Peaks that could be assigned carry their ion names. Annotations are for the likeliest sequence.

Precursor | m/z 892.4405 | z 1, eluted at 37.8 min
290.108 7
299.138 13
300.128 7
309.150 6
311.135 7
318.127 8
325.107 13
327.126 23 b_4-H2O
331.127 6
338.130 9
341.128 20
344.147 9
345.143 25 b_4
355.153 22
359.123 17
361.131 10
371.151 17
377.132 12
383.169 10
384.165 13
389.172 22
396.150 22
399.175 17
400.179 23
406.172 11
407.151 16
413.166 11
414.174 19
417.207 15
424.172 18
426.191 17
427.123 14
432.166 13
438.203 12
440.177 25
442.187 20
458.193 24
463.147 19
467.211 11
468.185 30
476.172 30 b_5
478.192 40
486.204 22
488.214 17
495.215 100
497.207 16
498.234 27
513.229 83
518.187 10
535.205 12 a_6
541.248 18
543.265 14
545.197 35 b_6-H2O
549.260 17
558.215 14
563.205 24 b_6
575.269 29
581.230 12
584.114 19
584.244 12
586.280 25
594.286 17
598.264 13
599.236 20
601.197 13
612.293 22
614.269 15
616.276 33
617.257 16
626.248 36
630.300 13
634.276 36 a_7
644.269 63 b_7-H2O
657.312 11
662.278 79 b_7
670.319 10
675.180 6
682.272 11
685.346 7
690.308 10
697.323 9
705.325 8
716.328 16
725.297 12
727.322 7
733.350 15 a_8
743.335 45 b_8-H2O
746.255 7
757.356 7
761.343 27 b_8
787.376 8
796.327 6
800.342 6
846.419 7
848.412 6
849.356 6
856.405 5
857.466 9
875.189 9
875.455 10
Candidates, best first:
- GESAMSVVL: 99%
Theoretical neutral mass: 891.4372 Da
Error: -4.4 ppm
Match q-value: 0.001
Species: Homo sapiens
Neutral mass: 891.433 Da

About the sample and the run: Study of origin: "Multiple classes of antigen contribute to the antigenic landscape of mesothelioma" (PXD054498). The specimen is from Homo sapiens. Sample details: material: pleural effusion cells; clinical group: epithelioid malignant pleural mesothelioma; extract: HLA class I peptides (W6/32 immunoprecipitation). Which protease was used? None; the peptides were measured undigested. Instrument used: Bruker Daltonics timsTOF series.